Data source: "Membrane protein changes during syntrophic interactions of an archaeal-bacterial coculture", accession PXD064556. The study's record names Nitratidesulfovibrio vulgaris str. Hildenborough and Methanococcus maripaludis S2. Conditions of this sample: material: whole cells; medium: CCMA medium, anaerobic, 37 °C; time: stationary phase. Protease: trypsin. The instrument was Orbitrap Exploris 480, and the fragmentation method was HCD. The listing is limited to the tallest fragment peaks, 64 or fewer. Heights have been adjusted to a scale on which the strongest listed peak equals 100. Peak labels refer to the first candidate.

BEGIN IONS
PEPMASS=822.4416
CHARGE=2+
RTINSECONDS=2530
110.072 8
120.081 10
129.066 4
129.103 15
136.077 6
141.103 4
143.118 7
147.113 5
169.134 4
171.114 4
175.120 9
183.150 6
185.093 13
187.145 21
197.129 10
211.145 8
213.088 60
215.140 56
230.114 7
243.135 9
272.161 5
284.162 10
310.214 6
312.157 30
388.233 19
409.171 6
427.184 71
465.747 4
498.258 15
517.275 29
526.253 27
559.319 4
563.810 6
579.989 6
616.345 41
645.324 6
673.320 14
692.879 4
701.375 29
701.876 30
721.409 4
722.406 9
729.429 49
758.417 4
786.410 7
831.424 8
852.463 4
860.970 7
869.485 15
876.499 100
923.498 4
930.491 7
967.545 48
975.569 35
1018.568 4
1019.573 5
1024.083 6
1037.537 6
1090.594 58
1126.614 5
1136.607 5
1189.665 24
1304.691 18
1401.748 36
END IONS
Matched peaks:
175.120,y1
388.233,y4
517.275,y5
616.345,y6
729.429,y7
876.499,y8
975.569,y9
1090.594,y10
1189.665,y11
1304.691,y12
1401.748,y13
701.375,y13(2+)
243.135,b2
215.140,a2
183.150,internal IP-CO
185.093,internal PD-CO
211.145,internal IP
213.088,internal PD
312.157,internal PDV
427.184,internal PDVD
526.253,internal PDVDV
673.320,internal PDVDVF
120.081,Imm-F
701.876,y13(2+) iso1
Plausible peptides:
- EIPDVDVFLVEGGVR (firm)
Monoisotopic mass: 1642.8566 Da | Precursor error: +7.3 ppm | Intensity explained: 71% | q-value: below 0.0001 | From protein: F420-non-reducing hydrogenase subunit (vhuG, Q6LWL4) | Location: 49-63 | Organism: Methanococcus maripaludis | Measured neutral mass: 1642.869 Da | Order taken from the database: E1-I2, G12-V14